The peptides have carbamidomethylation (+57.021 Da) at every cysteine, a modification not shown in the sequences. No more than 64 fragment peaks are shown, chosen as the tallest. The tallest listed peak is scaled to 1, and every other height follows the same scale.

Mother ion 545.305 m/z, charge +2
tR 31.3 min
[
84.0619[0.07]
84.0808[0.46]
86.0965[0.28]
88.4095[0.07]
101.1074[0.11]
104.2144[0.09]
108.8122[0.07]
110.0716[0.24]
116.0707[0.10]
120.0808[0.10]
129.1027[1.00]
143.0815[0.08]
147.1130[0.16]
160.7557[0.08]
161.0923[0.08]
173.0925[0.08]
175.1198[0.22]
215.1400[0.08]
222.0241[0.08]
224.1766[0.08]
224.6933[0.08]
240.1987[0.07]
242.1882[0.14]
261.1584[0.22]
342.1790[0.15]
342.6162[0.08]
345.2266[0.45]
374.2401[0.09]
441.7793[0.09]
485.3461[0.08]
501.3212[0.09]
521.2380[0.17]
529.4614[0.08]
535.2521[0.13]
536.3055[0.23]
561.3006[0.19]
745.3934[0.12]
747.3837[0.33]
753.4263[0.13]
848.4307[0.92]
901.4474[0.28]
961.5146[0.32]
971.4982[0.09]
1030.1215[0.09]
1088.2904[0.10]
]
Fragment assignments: y1 +R at 175.12, y3 +GL at 345.23, y5 +TN[Deamidated] at 561.30, y6 +W at 747.38, y7 +T at 848.43, y8 +L at 961.51, b2 +KL at 242.19, b6 at 745.39, b2-H2O at 224.18, a1 at 101.11, precursor-H2O^2 at 536.31, int(LT) at 215.14, imm(K-NH3) at 84.08, imm(L/I) at 86.10
Match: KLTWTN[Deamidated]GLR - very high, 99%
Mods: deamidation on N6
Elemental formula: C49H80N14O14
Monoisotopic mass: 1088.5978 Da
Explained intensity: 48%
Precursor neutral mass: 1088.595 Da
Residues the ladder does not order: T5-N6, G7-L8

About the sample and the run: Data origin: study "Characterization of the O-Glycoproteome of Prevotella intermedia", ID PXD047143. Organism of origin: Prevotella intermedia ATCC 25611 = DSM 20706. Conditions of this sample: strain: ATCC 25611. Proteins were subjected to digestion with trypsin. These spectra were measured on Orbitrap Fusion Lumos.